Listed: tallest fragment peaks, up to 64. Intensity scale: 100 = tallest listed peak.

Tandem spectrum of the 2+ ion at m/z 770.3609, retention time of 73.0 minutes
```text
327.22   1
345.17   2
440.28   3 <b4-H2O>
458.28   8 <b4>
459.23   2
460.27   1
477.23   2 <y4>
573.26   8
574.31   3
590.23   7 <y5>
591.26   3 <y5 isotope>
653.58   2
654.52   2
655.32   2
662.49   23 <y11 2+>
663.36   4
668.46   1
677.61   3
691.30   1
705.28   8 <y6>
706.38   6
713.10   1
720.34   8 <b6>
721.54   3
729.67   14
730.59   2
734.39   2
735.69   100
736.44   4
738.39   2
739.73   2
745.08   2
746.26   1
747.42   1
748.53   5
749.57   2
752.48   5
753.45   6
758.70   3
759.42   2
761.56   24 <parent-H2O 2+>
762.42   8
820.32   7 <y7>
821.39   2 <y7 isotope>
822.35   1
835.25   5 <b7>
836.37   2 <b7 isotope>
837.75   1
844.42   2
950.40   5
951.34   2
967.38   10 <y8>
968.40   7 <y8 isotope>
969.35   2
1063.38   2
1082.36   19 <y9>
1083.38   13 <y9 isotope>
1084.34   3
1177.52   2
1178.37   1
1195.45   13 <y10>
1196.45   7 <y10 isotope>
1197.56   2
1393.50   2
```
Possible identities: {"TDKLDFDDLNSEK": 0.99}
Mods: none
Explained intensity: 43%
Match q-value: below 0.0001
Source protein: Retinol dehydrogenase 13 (A0A8W8I872)
Precursor neutral mass: 1538.707 Da
Stretches of unproven order: T1-D2, N10-K13

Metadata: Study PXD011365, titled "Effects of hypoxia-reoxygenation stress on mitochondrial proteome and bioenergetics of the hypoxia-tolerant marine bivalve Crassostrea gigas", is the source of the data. This sample is of Magallana gigas origin. The sample: material: gill mitochondria; extract: phosphoprotein-enriched mitochondrial proteins. Digested with trypsin. Ion dissociation was performed by CID. Fragment tolerance: 0.5 m/z.